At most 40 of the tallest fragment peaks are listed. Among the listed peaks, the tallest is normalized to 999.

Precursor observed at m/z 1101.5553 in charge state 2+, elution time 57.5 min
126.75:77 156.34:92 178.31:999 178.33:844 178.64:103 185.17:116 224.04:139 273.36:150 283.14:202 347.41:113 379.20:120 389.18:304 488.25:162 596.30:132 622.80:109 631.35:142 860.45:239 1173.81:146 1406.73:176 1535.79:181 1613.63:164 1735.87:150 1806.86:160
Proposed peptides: {"APNLAEAEASFQITQGGIADAK": 0.90}
Modified residues: none; Calculated mass: 2201.0964 Da; Intensity explained: 30%; Cleavages seen: 8 of 21; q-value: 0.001
Identified fragments: 283.14 (b_3), 379.20 (b_4-NH3), 596.30 (b_6), 631.35 (y_7), 860.45 (y_9), 1406.73 (y_14), 1535.79 (y_15), 1735.87 (y_17), 1806.86 (y_18)

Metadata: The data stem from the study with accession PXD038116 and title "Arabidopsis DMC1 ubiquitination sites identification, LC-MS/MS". Sample conditions: organism: Arabidopsis thaliana; material: recombinant DMC1 protein purified from Escherichia coli; treatment: in vitro ubiquitination assay. The sample was digested using trypsin. Run on Orbitrap Fusion Lumos.